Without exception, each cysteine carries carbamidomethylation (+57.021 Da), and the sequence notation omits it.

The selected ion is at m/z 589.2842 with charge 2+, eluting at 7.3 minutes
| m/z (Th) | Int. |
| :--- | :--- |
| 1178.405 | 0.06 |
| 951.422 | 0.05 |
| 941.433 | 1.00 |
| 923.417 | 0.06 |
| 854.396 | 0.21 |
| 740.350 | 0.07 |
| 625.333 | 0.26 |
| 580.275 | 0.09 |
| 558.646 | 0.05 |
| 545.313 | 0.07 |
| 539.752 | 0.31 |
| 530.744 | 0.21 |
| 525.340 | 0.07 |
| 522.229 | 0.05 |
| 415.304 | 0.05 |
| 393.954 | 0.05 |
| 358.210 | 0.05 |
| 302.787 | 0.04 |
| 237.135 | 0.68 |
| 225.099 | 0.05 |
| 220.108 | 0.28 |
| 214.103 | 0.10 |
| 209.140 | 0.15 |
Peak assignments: a(2) at 209.140, internal-HS at 225.099, b(2) at 237.135, y(2)-NH3 at 358.210, y(8)-H2O^2 at 530.744, y(8)^2 at 539.752, parent-H2O^2 at 580.275, y(4) at 625.333, y(5) at 740.350, y(6) at 854.396, y(7)-H2O at 923.417, y(7) at 941.433
Rank 1: VHSNDSYK[Lactyl]R
Probability correct: 0.90
Modified residues: lactylation on K8 | Measured neutral mass: 1176.554 Da

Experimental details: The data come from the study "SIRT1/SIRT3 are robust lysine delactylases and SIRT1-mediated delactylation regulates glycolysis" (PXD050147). Organism: Homo sapiens. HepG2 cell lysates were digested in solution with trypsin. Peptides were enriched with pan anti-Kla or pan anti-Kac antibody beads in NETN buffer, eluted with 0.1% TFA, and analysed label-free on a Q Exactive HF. Conditions of this sample: strain: HepG2; material: cells; health: hepatoblastoma; genotype: SIRT1 knockout; extract: lysine lactylation peptide enrichment (pan anti-Kla). Proteolysis was carried out with trypsin. Instrument: Q Exactive HF (fragmentation by HCD).